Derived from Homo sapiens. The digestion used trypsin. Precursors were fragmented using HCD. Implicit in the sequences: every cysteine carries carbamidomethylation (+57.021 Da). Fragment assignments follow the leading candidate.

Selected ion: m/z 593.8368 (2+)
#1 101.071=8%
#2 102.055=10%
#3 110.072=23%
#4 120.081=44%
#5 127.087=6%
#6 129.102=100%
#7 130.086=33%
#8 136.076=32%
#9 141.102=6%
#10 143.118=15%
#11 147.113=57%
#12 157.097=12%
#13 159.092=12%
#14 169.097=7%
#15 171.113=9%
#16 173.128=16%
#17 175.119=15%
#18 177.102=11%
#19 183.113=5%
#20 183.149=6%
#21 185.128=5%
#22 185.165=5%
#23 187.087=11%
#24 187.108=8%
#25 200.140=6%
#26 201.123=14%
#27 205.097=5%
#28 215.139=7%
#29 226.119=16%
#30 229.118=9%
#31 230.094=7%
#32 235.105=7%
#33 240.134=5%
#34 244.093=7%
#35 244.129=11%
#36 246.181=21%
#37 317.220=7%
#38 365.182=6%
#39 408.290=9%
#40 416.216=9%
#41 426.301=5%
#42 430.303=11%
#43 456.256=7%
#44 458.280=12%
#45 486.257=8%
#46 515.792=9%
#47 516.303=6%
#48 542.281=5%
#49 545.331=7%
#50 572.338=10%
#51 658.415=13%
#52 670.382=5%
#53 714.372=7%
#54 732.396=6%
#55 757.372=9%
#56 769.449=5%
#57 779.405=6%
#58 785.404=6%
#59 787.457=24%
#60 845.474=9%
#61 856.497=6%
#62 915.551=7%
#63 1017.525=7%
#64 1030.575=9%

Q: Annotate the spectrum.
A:
m/z 147.113: y_1
m/z 246.181: y_2
m/z 317.220: y_3
m/z 430.303: y_4
m/z 545.331: y_5
m/z 658.415: y_6
m/z 787.457: y_7
m/z 915.551: y_8
m/z 458.280: y_8(2+)
m/z 1030.575: y_9
m/z 515.792: y_9(2+)
m/z 157.097: b_1
m/z 757.372: b_6
m/z 130.086: y_1-NH3
m/z 769.449: y_7-H2O
m/z 129.102: a_1
m/z 244.129: a_2
m/z 143.118: int. AV-CO
m/z 171.113: int. AV
m/z 185.128: int. LA
m/z 201.123: int. LD-CO
m/z 229.118: int. LD
m/z 486.257: int. DKEL
m/z 102.055: immonium E

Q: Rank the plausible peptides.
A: (carb)-LDKELDLAVK [confident]

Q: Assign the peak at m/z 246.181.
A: Ion: y_2. m/z: 246.181. Corresponds to the last 2 residues (VK), charge 1+.

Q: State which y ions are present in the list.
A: y1, y2, y3, y4, y5, y6, y7, y8 and y9.

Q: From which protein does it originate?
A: Tetratricopeptide repeat protein 38 (TTC38, Q5R3I4), residues 85 to 94.

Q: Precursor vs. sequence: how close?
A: Calculated m/z 593.8375 implies an error of -1.2 ppm.